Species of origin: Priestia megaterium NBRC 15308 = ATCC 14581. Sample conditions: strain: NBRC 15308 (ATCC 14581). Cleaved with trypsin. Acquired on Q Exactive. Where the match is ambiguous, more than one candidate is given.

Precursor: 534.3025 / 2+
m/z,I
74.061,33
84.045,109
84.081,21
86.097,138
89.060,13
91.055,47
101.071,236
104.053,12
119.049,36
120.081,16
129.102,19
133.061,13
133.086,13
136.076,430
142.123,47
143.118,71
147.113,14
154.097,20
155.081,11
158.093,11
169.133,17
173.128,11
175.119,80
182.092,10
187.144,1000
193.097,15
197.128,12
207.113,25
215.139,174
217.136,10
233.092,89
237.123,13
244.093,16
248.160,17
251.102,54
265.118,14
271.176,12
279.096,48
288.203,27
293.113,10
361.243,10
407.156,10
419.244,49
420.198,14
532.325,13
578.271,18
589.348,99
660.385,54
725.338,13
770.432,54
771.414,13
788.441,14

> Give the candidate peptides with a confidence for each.
TIVTYELTK (95%)

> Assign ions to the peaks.
187.144: a2 | 136.076: Imm-Y | 215.139: b2 | 86.097: Imm-L/I | 84.045: Imm-E-H2O | 74.061: a1 | 84.081: Imm-K-NH3 | 129.102: y1-H2O | 248.160: y2 | 147.113: y1 | 265.118: int. TY | 237.123: int. TY-CO | 197.128: b2-H2O | 361.243: y3 | 293.113: int. YE
Likely co-fragmented peptide: YDQAGLMIR, charge 2, m/z 533.77; its peaks: 175.119: y1 | 279.096: b2 | 288.203: y2 | 407.156: b3 | 419.244: y3 | 532.325: y4 | 589.348: y5 | 660.385: y6 | 788.441: y7